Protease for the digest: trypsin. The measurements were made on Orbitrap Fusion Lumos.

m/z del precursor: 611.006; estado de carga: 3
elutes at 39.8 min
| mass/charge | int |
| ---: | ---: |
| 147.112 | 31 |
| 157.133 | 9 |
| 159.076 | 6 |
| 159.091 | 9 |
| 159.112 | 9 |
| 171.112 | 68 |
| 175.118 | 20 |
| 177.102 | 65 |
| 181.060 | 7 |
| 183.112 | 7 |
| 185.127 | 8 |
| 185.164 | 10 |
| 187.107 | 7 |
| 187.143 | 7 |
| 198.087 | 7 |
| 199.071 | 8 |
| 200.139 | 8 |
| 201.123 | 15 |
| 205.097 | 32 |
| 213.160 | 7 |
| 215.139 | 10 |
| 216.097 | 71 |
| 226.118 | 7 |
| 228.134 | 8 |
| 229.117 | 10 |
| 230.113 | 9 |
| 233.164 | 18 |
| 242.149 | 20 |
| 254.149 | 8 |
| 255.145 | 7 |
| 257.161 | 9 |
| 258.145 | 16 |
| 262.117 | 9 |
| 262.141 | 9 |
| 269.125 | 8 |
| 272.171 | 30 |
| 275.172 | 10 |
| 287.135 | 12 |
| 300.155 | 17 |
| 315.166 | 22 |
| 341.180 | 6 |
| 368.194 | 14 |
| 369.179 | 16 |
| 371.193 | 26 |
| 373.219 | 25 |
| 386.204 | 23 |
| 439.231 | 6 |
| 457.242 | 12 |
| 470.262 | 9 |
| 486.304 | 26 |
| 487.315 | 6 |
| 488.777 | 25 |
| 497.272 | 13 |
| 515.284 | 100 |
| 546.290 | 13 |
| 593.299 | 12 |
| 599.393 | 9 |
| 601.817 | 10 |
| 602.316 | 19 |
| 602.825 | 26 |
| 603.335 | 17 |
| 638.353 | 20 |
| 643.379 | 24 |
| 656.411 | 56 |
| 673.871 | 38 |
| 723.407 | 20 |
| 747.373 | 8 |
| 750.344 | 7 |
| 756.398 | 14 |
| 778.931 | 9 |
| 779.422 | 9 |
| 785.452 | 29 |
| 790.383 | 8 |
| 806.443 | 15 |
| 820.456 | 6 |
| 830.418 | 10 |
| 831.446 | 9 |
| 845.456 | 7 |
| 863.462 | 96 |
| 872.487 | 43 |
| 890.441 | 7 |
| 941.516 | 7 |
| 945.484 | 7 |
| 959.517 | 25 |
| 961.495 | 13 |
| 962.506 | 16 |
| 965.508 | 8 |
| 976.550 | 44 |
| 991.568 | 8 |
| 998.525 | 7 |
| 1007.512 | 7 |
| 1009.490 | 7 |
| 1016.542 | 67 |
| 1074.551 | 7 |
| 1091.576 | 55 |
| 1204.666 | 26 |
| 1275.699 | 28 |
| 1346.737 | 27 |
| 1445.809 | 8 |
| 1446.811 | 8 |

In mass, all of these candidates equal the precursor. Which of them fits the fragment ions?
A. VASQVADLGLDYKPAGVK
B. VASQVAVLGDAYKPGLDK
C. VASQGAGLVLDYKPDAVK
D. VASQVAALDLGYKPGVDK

D fits best.

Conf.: firm
Annotated peaks: 147.112 is y_1, 262.141 is y_2, 515.284 is y_5, 643.379 is y_6, 806.443 is y_7, 863.462 is y_8, 976.550 is y_9, 488.777 is y_9²⁺, 1091.576 is y_10, 546.290 is y_10²⁺, 1204.666 is y_11, 1275.699 is y_12, 638.353 is y_12²⁺, 1346.737 is y_13, 673.871 is y_13²⁺, 1445.809 is y_14, 723.407 is y_14²⁺, 171.112 is b_2, 258.145 is b_3, 386.204 is b_4, 497.272 is y_5-H2O, 845.456 is y_8-H2O, 959.517 is y_9-NH3, 1074.551 is y_10-NH3, 778.931 is y_15-NH3²⁺, 368.194 is b_4-H2O, 369.179 is b_4-NH3, 157.133 is internal AL-CO, 159.076 is internal AS, 185.127 is internal AL, 198.087 is internal SQ-H2O, 200.139 is internal QV-CO, 201.123 is internal LD-CO, 216.097 is internal SQ, 228.134 is internal QV, 229.117 is internal LD, 242.149 is internal VAA, 254.149 is internal PGV, 269.125 is internal ASQ-H2O, 287.135 is internal ASQ, 300.155 is internal ALD, 315.166 is internal SQV, 371.193 is internal AALD, 1446.811 is y_14 iso1